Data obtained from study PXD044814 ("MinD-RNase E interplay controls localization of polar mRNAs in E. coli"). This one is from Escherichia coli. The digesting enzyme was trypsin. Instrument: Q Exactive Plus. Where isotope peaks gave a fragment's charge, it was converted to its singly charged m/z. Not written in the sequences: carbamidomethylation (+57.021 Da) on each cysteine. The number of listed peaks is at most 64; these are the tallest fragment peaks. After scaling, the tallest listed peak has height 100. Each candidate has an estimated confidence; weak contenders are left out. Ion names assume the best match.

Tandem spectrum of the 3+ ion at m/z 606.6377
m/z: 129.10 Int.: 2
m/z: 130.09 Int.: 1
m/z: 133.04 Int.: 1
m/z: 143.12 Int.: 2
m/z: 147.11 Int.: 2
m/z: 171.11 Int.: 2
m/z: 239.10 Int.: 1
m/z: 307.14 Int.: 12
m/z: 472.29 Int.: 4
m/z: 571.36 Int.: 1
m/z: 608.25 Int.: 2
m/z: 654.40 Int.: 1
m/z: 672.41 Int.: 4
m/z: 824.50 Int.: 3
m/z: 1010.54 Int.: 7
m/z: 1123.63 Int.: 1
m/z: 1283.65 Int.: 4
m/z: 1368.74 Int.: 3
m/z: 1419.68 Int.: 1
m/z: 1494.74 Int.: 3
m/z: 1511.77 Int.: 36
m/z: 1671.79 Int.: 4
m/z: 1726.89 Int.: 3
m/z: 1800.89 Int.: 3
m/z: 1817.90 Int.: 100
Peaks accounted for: 147.11 y1 +K | 307.14 y2 +C | 1419.68 y12 | 1010.54 b9 | 1123.63 b10 +L | 1283.65 b11 +C | 1511.77 b13 +ID | 1671.79 b14 +C | 129.10 y1-18 | 130.09 y1-17 | 1494.74 b13-17 | 1817.90 p | 133.04 imm C(cam)
Peptide candidates:
1) RLEARPTADLCIDCK: 0.90
Mods: only the fixed ones
Theoretical neutral mass: 1816.8924 Da
Cleavages seen: 6 of 14
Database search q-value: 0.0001
Taxon: Escherichia coli
Residues the ladder does not order: R1-E3, A4-D9, I12-D13